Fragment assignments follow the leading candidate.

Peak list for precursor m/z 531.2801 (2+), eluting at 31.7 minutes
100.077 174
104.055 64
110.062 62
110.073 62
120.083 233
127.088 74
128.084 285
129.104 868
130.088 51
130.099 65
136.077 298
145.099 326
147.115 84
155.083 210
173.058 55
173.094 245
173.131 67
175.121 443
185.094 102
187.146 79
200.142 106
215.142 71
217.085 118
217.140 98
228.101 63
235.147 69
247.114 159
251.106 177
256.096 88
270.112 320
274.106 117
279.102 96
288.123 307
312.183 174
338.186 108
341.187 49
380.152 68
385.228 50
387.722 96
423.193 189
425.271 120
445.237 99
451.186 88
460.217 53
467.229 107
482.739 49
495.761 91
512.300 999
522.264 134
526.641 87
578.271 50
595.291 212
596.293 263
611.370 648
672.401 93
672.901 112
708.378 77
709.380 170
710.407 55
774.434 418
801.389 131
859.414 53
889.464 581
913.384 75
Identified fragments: y1 175.121, y2 312.183, y3 425.271, y4 512.300, y5 611.370, y6 774.434, y6++ 387.722, y7 889.464, y7++ 445.237, y8++ 495.761, b2 173.094, b3 288.123, b4 451.186, b2-H2O 155.083, b3-H2O 270.112, a2 145.099, a4 423.193, int TD 217.085, int DY-CO 251.106, int DY 279.102, int SIH 338.186, int TDY 380.152, immonium H 110.073, immonium Y 136.077
Ranking:
1. ATDYVSIHR [99%]
Modifications: none
Calculated monoisotopic mass: 1060.5302 Da
Precursor mass error: +14.6 ppm
Intensity explained: 56%
Bonds covered: 8 of 8
Residues whose order the peaks leave open: none

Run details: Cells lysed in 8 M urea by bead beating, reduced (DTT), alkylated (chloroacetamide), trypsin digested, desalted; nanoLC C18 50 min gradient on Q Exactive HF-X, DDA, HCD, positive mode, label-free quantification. The sample: material: bacterial cells; medium: meat simulation medium; time: exponential growth phase. Enzymatic digestion was performed using trypsin. Measured on Q Exactive HF-X (HCD).